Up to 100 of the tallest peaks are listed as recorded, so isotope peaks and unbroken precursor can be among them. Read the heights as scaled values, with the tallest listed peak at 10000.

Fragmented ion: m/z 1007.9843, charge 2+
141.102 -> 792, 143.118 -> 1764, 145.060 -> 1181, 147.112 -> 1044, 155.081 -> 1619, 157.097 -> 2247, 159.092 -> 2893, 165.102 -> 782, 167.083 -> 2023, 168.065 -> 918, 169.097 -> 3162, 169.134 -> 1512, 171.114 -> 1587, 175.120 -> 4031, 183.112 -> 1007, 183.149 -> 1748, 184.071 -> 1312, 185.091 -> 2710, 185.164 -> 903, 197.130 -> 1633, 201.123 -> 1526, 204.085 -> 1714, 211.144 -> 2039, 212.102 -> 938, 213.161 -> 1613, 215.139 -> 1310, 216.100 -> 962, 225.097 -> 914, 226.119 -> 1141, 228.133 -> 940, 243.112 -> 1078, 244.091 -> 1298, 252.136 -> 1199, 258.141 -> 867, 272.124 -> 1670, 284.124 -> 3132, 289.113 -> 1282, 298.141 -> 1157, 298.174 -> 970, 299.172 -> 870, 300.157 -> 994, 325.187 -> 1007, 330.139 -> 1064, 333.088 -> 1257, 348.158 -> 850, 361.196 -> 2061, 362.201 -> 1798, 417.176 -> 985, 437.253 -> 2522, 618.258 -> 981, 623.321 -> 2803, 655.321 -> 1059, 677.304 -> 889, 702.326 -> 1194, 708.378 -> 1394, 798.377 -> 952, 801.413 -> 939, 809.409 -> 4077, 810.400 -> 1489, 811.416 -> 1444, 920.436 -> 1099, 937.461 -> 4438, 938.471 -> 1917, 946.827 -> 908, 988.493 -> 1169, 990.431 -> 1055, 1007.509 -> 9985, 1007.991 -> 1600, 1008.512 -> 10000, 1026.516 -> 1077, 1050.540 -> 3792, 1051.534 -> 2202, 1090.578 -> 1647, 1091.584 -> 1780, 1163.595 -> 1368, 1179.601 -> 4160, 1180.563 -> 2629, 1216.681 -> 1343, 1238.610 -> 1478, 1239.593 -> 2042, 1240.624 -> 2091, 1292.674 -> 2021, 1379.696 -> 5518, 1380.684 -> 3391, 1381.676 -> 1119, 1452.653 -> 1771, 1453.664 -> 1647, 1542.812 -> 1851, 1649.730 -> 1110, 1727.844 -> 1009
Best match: GSGSPSYSLEIQWWYVR - 0.99
Modified residues: none; Monoisotopic mass: 2013.9585 Da; Intensity explained: 28%; Backbone bonds with an ion: 11 of 16; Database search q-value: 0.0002; Protein match: V-set and transmembrane domain-containing protein 2-like protein (VSTM2L, Q96N03); Position in protein: 66-82; Protein's organism: Homo sapiens; Neutral mass: 2013.954 Da; Residues the ladder does not order: G1-S2, G3-S4, P5-Y7, Y15-V16
Explained peaks: 1379.70 y(10), 937.46 y(6), 1179.60 y(8), 809.41 y(5), 175.12 y(1), 1050.54 y(7), 159.09 W immonium, 623.32 y(4), 437.25 y(3), 1051.53 y(7) iso1, 1292.67 y(9), 938.47 y(6) iso1, 272.12 int(SPS), 184.07 b(3)-H2O, 289.11 b(4), 145.06 b(2), 920.44 y(6)-NH3, 618.26 b(7)-H2O

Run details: organism=Homo sapiens. The study compares the proteome of whole ejaculate with the proteomes of seminal plasma and spermatozoa separated from the same ejaculate. The aim is to judge whether ejaculate can serve as a simple specimen for protein markers of male fertility. Semen came from three healthy normozoospermic fertile donors; each fraction was measured by label-free shotgun proteomics with technical replicate injections. Conditions of this sample: material: whole ejaculate; clinical group: healthy normozoospermic fertile. Proteins were subjected to digestion with trypsin. MS used: Q Exactive HF.